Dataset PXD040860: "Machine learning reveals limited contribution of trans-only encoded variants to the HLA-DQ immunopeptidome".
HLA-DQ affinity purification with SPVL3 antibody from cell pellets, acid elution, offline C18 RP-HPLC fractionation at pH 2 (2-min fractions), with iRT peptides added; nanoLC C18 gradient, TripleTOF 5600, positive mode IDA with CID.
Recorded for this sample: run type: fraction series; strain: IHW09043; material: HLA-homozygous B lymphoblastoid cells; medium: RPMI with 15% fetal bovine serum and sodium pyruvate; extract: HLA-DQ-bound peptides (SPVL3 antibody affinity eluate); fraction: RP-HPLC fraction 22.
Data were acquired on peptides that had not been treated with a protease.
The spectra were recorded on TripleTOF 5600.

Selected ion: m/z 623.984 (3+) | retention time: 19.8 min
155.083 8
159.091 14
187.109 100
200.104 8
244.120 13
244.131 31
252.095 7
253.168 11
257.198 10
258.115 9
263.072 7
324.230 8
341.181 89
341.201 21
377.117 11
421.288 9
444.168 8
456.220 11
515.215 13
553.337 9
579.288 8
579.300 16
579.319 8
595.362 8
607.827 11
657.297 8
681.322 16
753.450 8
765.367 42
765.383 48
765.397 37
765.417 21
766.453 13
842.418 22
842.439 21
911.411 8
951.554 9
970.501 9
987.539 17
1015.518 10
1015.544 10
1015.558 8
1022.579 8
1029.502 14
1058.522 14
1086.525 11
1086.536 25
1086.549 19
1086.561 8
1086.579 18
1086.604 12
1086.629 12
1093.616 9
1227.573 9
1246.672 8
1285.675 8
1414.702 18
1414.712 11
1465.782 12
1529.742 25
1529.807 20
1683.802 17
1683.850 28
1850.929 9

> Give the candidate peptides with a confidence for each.
RM(+15.99)KLNWAVAAGAEDPGPA
P(correct): 0.95

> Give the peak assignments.
imm. W 159.091
y(2) 187.109
int(AAG) 200.104
y(3) 244.131
y(4) 341.181
b(10)(2+) 579.319
b(11)(2+) 607.827
b(14)(2+) 765.383
b(16)(2+) 842.418
b(8)-CH4SO 951.554
b(8) 1015.544
b(9) 1086.579
b(12) 1285.675
b(13) 1414.712
b(14) 1529.742
b(16) 1683.850

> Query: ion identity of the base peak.
The ion at m/z 187.109 is y(2), corresponding to the last 2 residues (PA), charge 1+.

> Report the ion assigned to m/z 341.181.
Peak m/z 341.181 -> y(4): the last 4 residues (PGPA), charge 1+.

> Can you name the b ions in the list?
b8, b9, b10, b11, b12, b13, b14 and b16.